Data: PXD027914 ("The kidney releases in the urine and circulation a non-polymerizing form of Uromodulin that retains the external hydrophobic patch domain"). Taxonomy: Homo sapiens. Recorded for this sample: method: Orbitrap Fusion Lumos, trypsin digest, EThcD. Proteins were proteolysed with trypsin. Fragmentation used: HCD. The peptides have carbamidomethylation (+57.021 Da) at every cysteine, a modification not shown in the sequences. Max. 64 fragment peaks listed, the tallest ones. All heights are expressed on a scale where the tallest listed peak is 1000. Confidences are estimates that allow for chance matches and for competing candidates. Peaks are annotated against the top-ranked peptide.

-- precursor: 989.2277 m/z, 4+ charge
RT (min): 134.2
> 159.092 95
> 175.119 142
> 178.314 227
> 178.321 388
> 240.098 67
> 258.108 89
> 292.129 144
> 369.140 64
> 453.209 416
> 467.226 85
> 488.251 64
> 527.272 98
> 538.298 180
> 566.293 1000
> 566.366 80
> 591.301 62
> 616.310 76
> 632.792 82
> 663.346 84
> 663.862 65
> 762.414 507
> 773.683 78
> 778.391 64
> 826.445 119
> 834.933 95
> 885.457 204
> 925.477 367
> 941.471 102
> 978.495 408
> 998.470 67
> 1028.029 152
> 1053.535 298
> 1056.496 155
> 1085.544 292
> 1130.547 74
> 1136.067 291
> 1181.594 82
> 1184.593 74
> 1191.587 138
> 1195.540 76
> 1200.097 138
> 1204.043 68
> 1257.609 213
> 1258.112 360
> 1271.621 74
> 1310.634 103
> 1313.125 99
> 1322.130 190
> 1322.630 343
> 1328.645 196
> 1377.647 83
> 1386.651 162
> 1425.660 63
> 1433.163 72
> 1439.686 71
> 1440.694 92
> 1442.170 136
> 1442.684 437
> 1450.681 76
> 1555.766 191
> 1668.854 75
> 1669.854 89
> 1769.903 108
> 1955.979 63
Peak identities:
- y1, 175.119
- y6, 826.445
- y7, 941.471
- y8, 1056.496
- y9, 1184.593
- y10, 1271.621
- y11, 1328.645
- y12, 1442.684
- y13, 1555.766
- y13²⁺, 778.391
- y14, 1668.854
- y14²⁺, 834.933
- y15, 1769.903
- y15²⁺, 885.457
- y16, 1955.979
- y16²⁺, 978.495
- y17²⁺, 1028.029
- y18²⁺, 1085.544
- y19²⁺, 1136.067
- y20²⁺, 1200.097
- y21²⁺, 1257.609
- y22²⁺, 1322.130
- y23²⁺, 1386.651
- y24²⁺, 1450.681
- b4, 453.209
- b5, 566.293
- b6, 663.346
- b7, 762.414
- b8, 925.477
- b9, 1053.535
- b9²⁺, 527.272
- b10, 1181.594
- b10²⁺, 591.301
- b11, 1310.634
- b12, 1439.686
- b22²⁺, 1313.125
- y12-NH3, 1425.660
- y20-NH3²⁺, 1191.587
- y23-H2O²⁺, 1377.647
- y24-NH3²⁺, 1442.170
- b25-NH3²⁺, 1440.694
- a5, 538.298
- int QE-H2O, 240.098
- int QE, 258.108
- int YQ, 292.129
- int SEHI, 467.226
- int PVYQ, 488.251
- int PVYQQ, 616.310
- immonium W, 159.092
- y21²⁺ M+1, 1258.112
- y22²⁺ M+1, 1322.630
- y14 M+1, 1669.854
Suggested sequence: VSEHIPVYQQEEN[Deamidated]QTDVWTLLNGSKDDFLIYDR at M+1
Estimated probability: 0.85
Other possibilities: none
Modified residues: deamidation on N13 | Calculated mass: 3951.8803 Da | Matched intensity: 87% | Bonds covered: 25 of 32